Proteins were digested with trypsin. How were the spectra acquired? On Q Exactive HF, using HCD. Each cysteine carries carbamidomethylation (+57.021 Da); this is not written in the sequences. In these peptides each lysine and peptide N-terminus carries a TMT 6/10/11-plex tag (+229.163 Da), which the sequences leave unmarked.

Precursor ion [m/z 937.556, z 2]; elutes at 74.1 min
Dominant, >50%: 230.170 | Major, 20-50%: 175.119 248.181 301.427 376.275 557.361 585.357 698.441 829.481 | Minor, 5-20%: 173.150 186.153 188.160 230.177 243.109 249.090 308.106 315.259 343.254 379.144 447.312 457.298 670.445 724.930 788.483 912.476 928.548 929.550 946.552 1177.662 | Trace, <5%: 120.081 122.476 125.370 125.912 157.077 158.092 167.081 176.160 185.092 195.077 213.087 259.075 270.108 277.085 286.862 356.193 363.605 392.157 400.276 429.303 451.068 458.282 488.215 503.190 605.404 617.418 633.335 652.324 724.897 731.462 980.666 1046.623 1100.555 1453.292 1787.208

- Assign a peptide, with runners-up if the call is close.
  {"LNQIMVGTGNGLAK": 0.99}

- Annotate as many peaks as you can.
  230.170 = whole tag, 243.109 = int. NQ, 315.259 = a1, 343.254 = b1, 356.193 = int. NQI, 376.275 = y1, 429.303 = a2, 447.312 = y2, 457.298 = b2, 557.361 = a3, 585.357 = b3, 617.418 = y4, 670.445 = a4, 698.441 = b4, 731.462 = y5, 788.483 = y6, 829.481 = b5, 928.548 = b6, 929.550 = b6 isotope, 946.552 = y8

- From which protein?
  WD repeat-containing protein 70 (Wdr70, Q3TWF6), residues 486 to 499.

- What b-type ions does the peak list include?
  b1, b2, b3, b4, b5 and b6.

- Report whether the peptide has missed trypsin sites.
  None present.